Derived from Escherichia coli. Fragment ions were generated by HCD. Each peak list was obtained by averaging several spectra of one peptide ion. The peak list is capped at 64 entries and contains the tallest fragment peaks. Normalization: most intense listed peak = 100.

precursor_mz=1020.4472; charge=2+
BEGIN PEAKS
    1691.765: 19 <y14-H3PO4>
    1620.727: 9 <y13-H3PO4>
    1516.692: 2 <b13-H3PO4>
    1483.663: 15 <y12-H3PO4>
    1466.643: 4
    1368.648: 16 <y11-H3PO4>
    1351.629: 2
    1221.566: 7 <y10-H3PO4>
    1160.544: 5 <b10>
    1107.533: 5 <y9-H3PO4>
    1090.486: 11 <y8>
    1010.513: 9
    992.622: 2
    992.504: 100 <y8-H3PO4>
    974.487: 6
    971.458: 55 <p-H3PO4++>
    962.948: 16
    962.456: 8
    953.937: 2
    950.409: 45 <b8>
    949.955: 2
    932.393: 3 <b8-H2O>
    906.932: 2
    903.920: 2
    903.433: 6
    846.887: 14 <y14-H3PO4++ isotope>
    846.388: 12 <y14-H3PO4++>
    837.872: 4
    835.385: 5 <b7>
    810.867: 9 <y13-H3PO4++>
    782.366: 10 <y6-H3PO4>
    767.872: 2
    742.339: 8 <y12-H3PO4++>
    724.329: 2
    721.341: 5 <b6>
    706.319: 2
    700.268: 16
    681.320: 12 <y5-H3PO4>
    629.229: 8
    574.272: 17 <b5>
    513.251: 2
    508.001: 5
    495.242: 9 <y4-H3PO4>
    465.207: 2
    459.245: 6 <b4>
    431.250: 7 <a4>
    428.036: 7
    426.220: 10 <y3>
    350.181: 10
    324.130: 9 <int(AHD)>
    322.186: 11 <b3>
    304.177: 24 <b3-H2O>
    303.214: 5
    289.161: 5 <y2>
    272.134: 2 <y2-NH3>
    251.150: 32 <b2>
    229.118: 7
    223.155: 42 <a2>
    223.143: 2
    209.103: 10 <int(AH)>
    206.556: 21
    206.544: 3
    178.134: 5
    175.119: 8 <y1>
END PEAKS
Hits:
1. HIAHDFNDPLTWS(ph)HNR (prob. 0.85)
2. HIAHDFNDPLT(ph)WSHNR (prob. 0.15)
Mods: phosphorylation on S13
Theoretical neutral mass: 2038.8799 Da
Intensity explained: 77%
Species: Escherichia coli
Stretches of unproven order: H1-I2, P9-L10, T11-S13